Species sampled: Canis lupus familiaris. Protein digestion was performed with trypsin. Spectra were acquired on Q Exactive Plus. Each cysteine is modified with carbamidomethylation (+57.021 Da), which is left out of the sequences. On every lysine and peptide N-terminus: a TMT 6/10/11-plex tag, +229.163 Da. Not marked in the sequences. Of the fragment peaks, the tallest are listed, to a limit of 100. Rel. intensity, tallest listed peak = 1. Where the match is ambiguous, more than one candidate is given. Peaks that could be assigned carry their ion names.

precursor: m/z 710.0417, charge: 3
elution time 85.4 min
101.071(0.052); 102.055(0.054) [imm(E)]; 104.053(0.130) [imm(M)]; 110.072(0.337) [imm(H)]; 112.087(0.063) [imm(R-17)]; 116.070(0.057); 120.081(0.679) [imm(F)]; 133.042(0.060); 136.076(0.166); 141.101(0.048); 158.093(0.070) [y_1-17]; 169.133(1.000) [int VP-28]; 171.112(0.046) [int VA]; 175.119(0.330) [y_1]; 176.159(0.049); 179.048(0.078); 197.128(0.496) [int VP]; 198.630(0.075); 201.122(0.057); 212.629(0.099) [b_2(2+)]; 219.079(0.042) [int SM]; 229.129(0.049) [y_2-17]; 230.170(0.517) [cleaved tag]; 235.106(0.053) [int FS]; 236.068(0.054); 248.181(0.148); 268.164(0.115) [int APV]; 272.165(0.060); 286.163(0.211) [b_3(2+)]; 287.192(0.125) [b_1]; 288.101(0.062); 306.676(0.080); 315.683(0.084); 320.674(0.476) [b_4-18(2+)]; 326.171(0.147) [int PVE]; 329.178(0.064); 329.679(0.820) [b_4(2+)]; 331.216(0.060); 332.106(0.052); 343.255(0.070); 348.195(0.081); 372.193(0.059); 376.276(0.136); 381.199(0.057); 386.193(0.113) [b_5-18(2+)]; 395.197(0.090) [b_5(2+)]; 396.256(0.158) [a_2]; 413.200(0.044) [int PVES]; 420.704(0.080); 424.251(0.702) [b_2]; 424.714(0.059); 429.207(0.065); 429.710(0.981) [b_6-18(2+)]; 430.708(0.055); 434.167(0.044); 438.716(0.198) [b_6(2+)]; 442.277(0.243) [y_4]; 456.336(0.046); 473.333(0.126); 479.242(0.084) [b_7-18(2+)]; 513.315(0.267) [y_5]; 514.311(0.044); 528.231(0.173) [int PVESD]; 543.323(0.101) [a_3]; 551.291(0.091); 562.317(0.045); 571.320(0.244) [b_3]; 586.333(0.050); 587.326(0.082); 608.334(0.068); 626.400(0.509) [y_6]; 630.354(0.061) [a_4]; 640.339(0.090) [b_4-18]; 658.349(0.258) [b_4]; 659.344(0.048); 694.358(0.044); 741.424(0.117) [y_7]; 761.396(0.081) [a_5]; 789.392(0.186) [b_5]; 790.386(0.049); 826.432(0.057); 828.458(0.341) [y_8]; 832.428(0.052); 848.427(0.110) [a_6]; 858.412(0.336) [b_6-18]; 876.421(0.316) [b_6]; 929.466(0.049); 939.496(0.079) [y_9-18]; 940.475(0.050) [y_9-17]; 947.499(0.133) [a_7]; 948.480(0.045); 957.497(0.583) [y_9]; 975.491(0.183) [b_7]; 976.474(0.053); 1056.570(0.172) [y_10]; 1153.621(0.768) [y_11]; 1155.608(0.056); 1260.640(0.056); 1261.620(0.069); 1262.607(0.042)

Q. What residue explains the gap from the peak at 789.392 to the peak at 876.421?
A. The gap amounts to 87.029; the matching residue is serine (S) at residue mass 87.032.

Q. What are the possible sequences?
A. GHFSMSVPVESDIAPVAR
Assignment confidence: 99%
Other candidates: n/a

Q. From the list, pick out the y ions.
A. y1, y4, y5, y6, y7, y8, y9, y10 and y11.

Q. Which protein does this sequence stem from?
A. Alpha-2-macroglobulin (A2M, Q7SIH1, Bos taurus), residues 522 to 539 (not unique: other genes encoding it, 1).